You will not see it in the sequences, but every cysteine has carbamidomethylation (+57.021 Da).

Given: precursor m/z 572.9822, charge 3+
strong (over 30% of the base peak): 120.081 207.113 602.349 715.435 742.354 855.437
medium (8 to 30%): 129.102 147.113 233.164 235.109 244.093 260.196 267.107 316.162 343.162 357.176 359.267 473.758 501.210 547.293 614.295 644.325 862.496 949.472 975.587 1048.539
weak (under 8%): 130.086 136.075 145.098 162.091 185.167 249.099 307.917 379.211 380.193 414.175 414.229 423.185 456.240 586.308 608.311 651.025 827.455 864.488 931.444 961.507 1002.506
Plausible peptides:
1. SFEHLQLFLNEVLK: 0.99
PTMs: none; Theoretical neutral mass: 1715.9247 Da; Precursor mass error: +0.1 ppm; Explained intensity: 78%; Cleavages seen: 10 of 13; Precursor neutral mass: 1715.925 Da; Residues whose order the peaks leave open: S1-F2, E3-H4, N10-E11
Labelled peaks:
y1: 147.11
y2: 260.20
y3: 359.27
y5: 602.35
y6: 715.44
y7: 862.50
y8: 975.59
b2: 235.11
b4: 501.21
b5: 614.30
b6: 742.35
b7: 855.44
b8: 1002.51
y1-H2O: 129.10
y1-NH3: 130.09
a2: 207.11
int NE: 244.09
int EH-H2O: 249.10
int EH: 267.11
int NEV: 343.16
int LNE: 357.18
int HLQ: 379.21
int EHL: 380.19
int FEH: 414.18
imm F: 120.08

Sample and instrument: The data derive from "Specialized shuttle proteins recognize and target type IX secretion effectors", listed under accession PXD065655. Source species: Flavobacterium johnsoniae. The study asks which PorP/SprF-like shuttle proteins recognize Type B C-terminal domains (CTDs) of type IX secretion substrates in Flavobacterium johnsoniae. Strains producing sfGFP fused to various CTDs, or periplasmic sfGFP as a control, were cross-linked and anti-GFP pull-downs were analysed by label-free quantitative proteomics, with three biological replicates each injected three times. Recorded for this sample: strain: CJ1827 (streptomycin-resistant derivative of ATCC 17061); material: cell lysate; medium: Casitone Yeast Extract (CYE); extract: anti-GFP co-immunoprecipitation after DSSO cross-linking. Enzymatic digestion was performed using trypsin. Acquisition instrument: Q Exactive Plus. The software merged each recognised isotope cluster into one peak at charge 1.